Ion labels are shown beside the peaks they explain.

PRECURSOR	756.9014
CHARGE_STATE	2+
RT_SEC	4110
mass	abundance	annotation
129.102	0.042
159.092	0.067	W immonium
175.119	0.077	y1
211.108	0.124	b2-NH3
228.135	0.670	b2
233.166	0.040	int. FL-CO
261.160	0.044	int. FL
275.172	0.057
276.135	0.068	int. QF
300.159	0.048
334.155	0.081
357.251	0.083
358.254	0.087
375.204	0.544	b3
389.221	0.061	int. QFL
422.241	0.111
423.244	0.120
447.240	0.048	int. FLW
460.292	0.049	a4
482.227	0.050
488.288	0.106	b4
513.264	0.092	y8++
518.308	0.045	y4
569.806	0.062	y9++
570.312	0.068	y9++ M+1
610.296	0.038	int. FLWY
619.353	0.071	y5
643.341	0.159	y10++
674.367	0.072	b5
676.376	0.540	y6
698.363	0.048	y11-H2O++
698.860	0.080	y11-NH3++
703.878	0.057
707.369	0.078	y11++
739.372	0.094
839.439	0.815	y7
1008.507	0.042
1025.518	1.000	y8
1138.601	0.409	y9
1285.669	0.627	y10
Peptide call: VQFLWYGTTNKR - 0.99
Monoisotopic mass: 1511.7885 Da | Error: -0.2 ppm | Bond coverage: 9 of 11 | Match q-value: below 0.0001 | Neutral mass: 1511.788 Da | Order not fixed by the main ion series: T9-K11

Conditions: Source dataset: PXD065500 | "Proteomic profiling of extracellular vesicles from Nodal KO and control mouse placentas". The sample analysed here came from Mus musculus. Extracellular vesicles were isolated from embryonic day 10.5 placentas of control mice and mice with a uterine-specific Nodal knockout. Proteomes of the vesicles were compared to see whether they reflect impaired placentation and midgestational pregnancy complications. Conditions of this sample: material: placental extracellular vesicles; time: embryonic day 10.5; extract: size exclusion chromatography EVs, gel band. Proteolytic enzyme: trypsin. Measured on Orbitrap Fusion.